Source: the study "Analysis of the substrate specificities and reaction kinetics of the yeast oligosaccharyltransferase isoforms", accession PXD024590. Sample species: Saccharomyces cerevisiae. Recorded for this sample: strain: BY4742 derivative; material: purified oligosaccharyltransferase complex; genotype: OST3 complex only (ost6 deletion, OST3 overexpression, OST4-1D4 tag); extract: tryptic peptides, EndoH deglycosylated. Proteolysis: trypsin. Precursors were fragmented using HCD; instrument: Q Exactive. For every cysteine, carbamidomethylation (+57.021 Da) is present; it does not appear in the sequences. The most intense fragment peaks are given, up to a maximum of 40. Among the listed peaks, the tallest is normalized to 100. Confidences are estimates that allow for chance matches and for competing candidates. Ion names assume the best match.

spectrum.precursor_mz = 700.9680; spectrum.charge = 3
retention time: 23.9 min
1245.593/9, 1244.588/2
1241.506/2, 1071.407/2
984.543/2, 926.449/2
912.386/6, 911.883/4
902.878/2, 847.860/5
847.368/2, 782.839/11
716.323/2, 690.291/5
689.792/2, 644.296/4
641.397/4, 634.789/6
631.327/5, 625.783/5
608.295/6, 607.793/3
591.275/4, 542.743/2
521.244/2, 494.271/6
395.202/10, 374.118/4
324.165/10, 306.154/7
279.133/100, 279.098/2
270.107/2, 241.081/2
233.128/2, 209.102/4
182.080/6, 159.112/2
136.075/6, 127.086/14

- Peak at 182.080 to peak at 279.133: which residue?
  Gap of 97.053 observed, consistent with residue mass 97.053 for proline (P).

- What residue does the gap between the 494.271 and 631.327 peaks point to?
  The match is histidine (H): gap 137.056, residue mass 137.059.

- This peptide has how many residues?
  Residue count: 19.

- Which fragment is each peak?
  182.080 [y1 +Y]; 279.133 [y2 +P]; 324.165 [b3 +SVH]; 395.202 [b4 +A]; 494.271 [b5 +V]; 631.327 [b6 +H]; 926.449 [b9 +SHA]; 521.244 [b10++ +D]; 782.839 [b15++]; 847.368 [b16++ +E]; 911.883 [b17++ +E]; 306.154 [b3-H2O]; 591.275 [b12-H2O++]; 634.789 [b13-H2O++]; 716.323 [b14-H2O++]; 902.878 [b17-H2O++]; 159.112 [a2]; 209.102 [int HA]; 279.098 [int YD]; 374.118 [int DEE]; 136.075 [Y immonium]; 912.386 [b17++ 13C]

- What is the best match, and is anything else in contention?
  * SVHAVHSHADGTSYDEEPY, probability 99%

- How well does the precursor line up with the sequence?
  Taking 700.9680 as the calculated m/z, the error equals 0.0 ppm.